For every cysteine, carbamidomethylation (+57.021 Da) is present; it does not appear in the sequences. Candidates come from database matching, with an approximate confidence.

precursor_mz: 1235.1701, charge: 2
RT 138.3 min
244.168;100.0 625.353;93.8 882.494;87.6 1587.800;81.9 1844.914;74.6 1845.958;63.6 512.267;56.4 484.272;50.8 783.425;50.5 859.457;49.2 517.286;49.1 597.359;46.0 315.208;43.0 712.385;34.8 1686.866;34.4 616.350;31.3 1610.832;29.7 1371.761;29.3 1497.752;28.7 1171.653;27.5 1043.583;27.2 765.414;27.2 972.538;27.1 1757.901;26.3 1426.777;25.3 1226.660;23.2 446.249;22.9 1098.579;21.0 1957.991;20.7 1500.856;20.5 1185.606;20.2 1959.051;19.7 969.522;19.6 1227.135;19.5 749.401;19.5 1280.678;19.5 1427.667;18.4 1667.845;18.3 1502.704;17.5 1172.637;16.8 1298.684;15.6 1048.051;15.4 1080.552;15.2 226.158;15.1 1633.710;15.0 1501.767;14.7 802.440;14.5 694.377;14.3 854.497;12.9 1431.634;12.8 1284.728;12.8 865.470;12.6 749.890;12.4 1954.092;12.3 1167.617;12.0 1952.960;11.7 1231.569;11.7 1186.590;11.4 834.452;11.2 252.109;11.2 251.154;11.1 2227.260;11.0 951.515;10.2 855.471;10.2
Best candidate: LFNHLSAVSESIQALGWVAMAPK - firm, 99%
Molecular formula: C113H177N29O31S
Bond coverage: 19 of 22
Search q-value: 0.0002
Source protein: Adenylyl cyclase-associated protein 1 (CAP1, Q01518)
Protein's organism: Homo sapiens
Residues whose order the peaks leave open: L1-N3, P22-K23
Ion assignments:
- y2-H2O, 226.158
- y2, 244.168
- internal-HL, 251.154
- y3, 315.208
- y4, 446.249
- a4, 484.272
- b4, 512.267
- y5, 517.286
- a5, 597.359
- y6, 616.350
- b5, 625.353
- b6-H2O, 694.377
- b6, 712.385
- b14(2+), 749.401
- b7-H2O, 765.414
- b7, 783.425
- y7, 802.440
- b16(2+), 834.452
- a8, 854.497
- y8, 859.457
- b8-NH3, 865.470
- b8, 882.494
- b9-H2O, 951.515
- b9, 969.522
- y9, 972.538
- y10, 1043.583
- y20(2+), 1048.051
- b10-H2O, 1080.552
- b10, 1098.579
- y11, 1171.653
- b11, 1185.606
- precursor-NH3(2+), 1226.660
- b12-H2O, 1280.678
- y12, 1284.728
- b12, 1298.684
- y13, 1371.761

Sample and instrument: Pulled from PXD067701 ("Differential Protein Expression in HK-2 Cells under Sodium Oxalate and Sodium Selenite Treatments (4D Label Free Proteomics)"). The sample was prepared from Homo sapiens. Enzyme: trypsin. MS2 spectra: HCD, acquired on Q Exactive.